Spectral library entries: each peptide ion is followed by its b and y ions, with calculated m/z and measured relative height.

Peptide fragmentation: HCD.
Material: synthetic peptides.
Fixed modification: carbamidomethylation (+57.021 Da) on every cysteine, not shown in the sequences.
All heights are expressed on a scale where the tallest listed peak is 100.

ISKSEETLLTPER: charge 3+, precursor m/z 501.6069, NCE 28
{175.119, 11} y_1
{201.111, 9} y_3++
{251.635, 10} y_4++
{304.162, 3} y_2
{308.177, 2} y_5++
{329.218, 2} b_3
{388.195, 8} b_7++
{401.214, 71} y_3
{444.737, 8} b_8++
{502.262, 100} y_4
{545.293, 2} b_5
{551.803, 5} b_10++
{615.346, 86} y_5
{651.849, 3} y_11++
{674.336, 9} b_6
{695.365, 11} y_12++
{728.430, 10} y_6
{775.383, 38} b_7
{829.478, 3} y_7
{888.467, 38} b_8
{1001.551, 4} b_9
{1174.595, 2} y_10

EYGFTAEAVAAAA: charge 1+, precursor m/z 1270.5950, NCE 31
{350.135, 31} b_3
{598.251, 22} b_5
{669.288, 88} b_6
{798.330, 60} b_7
{869.368, 100} b_8
{968.436, 51} b_9
{1039.473, 27} b_10

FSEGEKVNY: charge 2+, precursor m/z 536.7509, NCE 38
{182.081, 81} y_1
{235.108, 100} b_2
{296.124, 40} y_2
{395.193, 4} y_3
{421.172, 6} b_4
{523.287, 66} y_4
{550.214, 11} b_5
{652.330, 9} y_5
{678.309, 13} b_6
{709.352, 59} y_6
{777.378, 23} b_7
{838.394, 28} y_7
{891.421, 12} b_8
{925.426, 41} y_8

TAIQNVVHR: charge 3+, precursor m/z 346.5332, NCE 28
{156.593, 2} y_2++
{173.092, 33} b_2
{175.119, 32} y_1
{206.127, 3} y_3++
{255.661, 2} y_4++
{286.176, 4} b_3
{312.178, 52} y_2
{312.682, 3} y_5++
{376.712, 17} y_6++
{411.246, 77} y_3
{414.235, 5} b_4
{433.254, 18} y_7++
{468.772, 9} y_8++
{510.315, 26} y_4
{528.278, 7} b_5
{624.358, 100} y_5
{627.346, 1} b_6
{752.416, 53} y_6